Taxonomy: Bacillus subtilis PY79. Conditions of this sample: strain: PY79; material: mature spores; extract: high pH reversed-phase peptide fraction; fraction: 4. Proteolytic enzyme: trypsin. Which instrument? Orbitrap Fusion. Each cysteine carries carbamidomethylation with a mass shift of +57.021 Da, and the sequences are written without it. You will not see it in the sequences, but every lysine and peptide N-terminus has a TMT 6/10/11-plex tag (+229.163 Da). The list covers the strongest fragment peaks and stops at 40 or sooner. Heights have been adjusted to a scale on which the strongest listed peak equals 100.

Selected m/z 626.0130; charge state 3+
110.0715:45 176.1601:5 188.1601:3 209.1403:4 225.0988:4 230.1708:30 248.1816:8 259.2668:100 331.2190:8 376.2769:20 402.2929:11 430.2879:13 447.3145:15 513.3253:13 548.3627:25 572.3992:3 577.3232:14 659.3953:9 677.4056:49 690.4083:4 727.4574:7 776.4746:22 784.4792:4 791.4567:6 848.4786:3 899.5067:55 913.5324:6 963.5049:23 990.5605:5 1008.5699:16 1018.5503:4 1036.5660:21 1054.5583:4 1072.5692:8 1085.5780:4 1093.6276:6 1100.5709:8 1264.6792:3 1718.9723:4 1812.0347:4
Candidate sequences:
1) TVM(ox)ITGDHVETAK [0.99]
Elemental formula: C75[13C]8H140N18[15N]2O26S | Monoisotopic mass: 1875.0177 Da | Share of listed intensity explained: 72% | Bonds covered: 12 of 12 | Neutral mass: 1875.017 Da
Ion assignments: y1 at 376.2769 | y2 at 447.3145 | y3 at 548.3627 | y4 at 677.4056 | y5 at 776.4746 | y6 at 913.5324 | y8 at 1085.5780 | b1 at 331.2190 | b2 at 430.2879 | b3 at 577.3232 | b4 at 690.4083 | b5 at 791.4567 | b6 at 848.4786 | b7 at 963.5049 | b8 at 1100.5709 | y4-H2O at 659.3953 | b3-CH4SO at 513.3253 | b5-CH4SO at 727.4574 | b6-CH4SO at 784.4792 | b7-CH4SO at 899.5067 | b8-CH4SO at 1036.5660 | b10-CH4SO at 1264.6792 | a2 at 402.2929 | a8 at 1072.5692 | immonium H at 110.0715 | intact tag at 230.1708